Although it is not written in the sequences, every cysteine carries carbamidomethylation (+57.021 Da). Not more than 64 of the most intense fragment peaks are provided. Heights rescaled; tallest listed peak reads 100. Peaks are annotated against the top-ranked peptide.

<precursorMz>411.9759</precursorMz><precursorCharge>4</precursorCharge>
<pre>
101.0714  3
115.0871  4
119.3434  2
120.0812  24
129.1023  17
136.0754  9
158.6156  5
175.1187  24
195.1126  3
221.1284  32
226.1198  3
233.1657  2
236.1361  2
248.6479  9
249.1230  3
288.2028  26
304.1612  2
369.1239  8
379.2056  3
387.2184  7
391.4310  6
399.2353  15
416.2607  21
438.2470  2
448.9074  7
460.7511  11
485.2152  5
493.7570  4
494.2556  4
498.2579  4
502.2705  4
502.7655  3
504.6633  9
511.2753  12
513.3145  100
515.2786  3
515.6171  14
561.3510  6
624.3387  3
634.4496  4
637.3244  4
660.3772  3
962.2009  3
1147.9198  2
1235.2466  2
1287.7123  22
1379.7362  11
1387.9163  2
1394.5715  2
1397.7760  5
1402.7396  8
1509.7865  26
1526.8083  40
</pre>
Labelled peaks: {"513.3145": "y4", "1526.8083": "y12-NH3", "221.1284": "a2", "288.2028": "y2", "120.0812": "imm. F", "175.1187": "y1", "416.2607": "y3", "399.2353": "y3-NH3", "1379.7362": "y11-NH3", "248.6479": "y4-NH3 2+", "494.2556": "b8-H2O 2+ M+1", "493.7570": "b8-H2O 2+", "515.2786": "y12 3+", "502.7655": "b8 2+", "101.0714": "imm. Q", "249.1230": "b2", "226.1198": "internal-QP"}
Candidate sequences:
- TFDRLKNEQPQIR - confident, 99%
Modified residues: none
Elemental formula: C71H117N23O22
Calculated mass: 1643.8744 Da
Species: Escherichia coli
Precursor neutral mass: 1643.874 Da

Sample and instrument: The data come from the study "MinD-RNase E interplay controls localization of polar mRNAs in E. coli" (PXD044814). The analysed material came from Escherichia coli. Sample conditions: strain: chi1488 (minicell-producing); material: minicells (cell poles); extract: anti-GFP pull-down of MS2-GFP-bound RNA, on-bead tryptic digest. The protease used was trypsin. The instrument in this experiment was Q Exactive Plus. Multiply charged fragments may be listed at their singly charged m/z, since the data were charge-deconvoluted.